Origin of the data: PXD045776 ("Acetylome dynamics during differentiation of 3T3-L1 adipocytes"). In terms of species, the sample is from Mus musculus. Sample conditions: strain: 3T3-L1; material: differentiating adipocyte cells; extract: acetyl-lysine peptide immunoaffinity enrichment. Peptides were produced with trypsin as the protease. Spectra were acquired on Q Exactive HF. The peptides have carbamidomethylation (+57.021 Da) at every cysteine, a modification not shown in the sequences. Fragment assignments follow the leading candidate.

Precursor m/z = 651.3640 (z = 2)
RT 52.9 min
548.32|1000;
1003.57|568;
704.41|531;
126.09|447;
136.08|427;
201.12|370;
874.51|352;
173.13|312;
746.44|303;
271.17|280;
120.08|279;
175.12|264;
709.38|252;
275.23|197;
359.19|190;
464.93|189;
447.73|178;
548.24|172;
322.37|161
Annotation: 175.12 [y1], 548.32 [y4], 704.41 [y6], 874.51 [y7], 1003.57 [y8], 126.09 [immonium K(ac)-NH3], 136.08 [immonium Y]
Assignment: AGAVEK(ac)GVPLYR [90%]
PTMs: acetylation on K6
Calculated monoisotopic mass: 1300.7139 Da
Mass error: -0.4 ppm
Explained intensity: 55%
Backbone bonds with an ion: 5 of 11
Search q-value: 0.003